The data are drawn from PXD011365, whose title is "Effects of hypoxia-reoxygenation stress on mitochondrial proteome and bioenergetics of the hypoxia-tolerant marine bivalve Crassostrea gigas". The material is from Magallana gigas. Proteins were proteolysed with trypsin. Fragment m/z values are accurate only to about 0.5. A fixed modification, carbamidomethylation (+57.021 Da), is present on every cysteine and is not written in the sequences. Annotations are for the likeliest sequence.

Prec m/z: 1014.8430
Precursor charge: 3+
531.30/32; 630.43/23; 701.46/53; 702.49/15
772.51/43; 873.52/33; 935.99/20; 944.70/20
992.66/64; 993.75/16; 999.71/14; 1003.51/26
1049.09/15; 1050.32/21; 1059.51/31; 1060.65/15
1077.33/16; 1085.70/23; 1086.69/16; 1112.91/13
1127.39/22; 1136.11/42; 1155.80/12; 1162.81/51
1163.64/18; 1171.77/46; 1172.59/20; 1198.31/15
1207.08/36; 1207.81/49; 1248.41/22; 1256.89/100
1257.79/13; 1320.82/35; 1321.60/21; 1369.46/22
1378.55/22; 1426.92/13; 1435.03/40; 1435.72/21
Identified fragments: 531.30 [y4], 630.43 [y5 +V], 701.46 [y6 +A], 772.51 [y7 +A], 873.52 [y8 +T], 1059.51 [y10 +DA], 992.66 [b17²⁺], 1050.32 [b18²⁺ +D], 1085.70 [b19²⁺ +A], 1136.11 [b20²⁺ +T], 1171.77 [b21²⁺ +A], 1207.08 [b22²⁺ +A], 1256.89 [b23²⁺ +V], 1320.82 [b24²⁺ +Q], 1378.55 [b25²⁺ +D], 1435.03 [b26²⁺ +I], 1162.81 [b21-H2O²⁺], 1198.31 [b22-H2O²⁺], 1369.46 [b25-H2O²⁺], 944.70 [y17²⁺ or y9], 702.49 [y6 M+1], 1060.65 [y10 M+1]
Likeliest peptide: DLNEELEALKTELEENLDATAAVQDIR
Conf.: firm, 99%
Mods: none
Monoisotopic mass: 3041.5041 Da
Intensity explained: 69%
Cleavages seen: 10 of 26
Taxon: Magallana gigas
Observed mass: 3041.507 Da
Residues whose order the peaks leave open: D1-L17